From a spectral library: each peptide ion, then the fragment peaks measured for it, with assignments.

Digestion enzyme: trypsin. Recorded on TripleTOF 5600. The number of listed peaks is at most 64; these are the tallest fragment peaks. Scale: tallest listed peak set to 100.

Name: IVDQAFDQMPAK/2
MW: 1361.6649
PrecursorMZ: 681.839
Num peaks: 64
158.091 17
185.165 30 a2
186.084 14
201.125 10 y2-NH3
213.159 18 b2
226.096 9
227.133 9
240.134 10
244.091 35 internal-DQ
246.154 9
315.127 17 internal-DQA
315.202 72 y3
330.166 20
343.169 9
345.208 11
358.180 11
391.159 10 internal-FDQ
412.164 10
414.194 8
415.177 9
417.209 10
428.206 10
429.182 8
446.240 26 y4
456.232 16
459.234 9
462.199 13 internal-DQAF
483.225 10
498.241 9
500.245 10
527.288 12 b5
539.267 8
543.261 14
557.269 14 y5-NH3
574.298 32 y5
593.264 11
646.328 9
671.344 13
674.364 9 b6
689.328 40 y6
704.317 14
806.383 30
818.361 11
836.393 57 y7
900.422 11 b8-NH3
905.464 19
907.433 63 y8
920.432 27
929.935 27
930.454 19
970.472 9
1018.467 27 y9-NH3
1035.492 24 y9
1048.466 10 b9
1117.528 10
1133.489 9 y10-NH3
1149.593 14
1150.516 100 y10
1162.512 8
1249.598 14 y11
1273.662 12
1323.691 20
1615.787 17
1730.839 24
Conf.: 0.99